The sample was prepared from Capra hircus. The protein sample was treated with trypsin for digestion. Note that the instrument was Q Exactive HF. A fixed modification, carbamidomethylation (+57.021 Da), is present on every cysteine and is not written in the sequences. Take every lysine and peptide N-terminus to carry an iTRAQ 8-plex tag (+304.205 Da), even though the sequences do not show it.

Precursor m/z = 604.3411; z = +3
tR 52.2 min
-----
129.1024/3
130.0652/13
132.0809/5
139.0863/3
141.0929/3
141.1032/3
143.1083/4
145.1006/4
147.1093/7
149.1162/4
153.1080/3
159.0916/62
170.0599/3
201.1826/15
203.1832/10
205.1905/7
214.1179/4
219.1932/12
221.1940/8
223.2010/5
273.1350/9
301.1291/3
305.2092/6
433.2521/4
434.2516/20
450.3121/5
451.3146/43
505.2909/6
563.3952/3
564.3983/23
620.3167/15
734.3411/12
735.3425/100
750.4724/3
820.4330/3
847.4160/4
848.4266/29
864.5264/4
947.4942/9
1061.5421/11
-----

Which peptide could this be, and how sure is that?
EADDIVNWLK [99%]

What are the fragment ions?
y(1) +K = 451.3146, y(2) +L = 564.3983, y(3) +W = 750.4724, y(4) +N = 864.5264, b(1) +E = 434.2516, b(2) +A = 505.2909, b(3) +D = 620.3167, b(4) +D = 735.3425, b(5) +I = 848.4266, b(6) +V = 947.4942, b(7) +N = 1061.5421, a(5) = 820.4330, int(VN) = 214.1179, int(NW-CO) = 273.1350, int(NW) = 301.1291, W immonium = 159.0916, whole tag = 305.2092

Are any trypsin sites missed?
None present.

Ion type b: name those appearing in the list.
b1, b2, b3, b4, b5, b6 and b7.

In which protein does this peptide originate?
Protein disulfide-isomerase (A0A8C2S2P6), residues 123 to 132 (not unique: other genes encoding it, 3).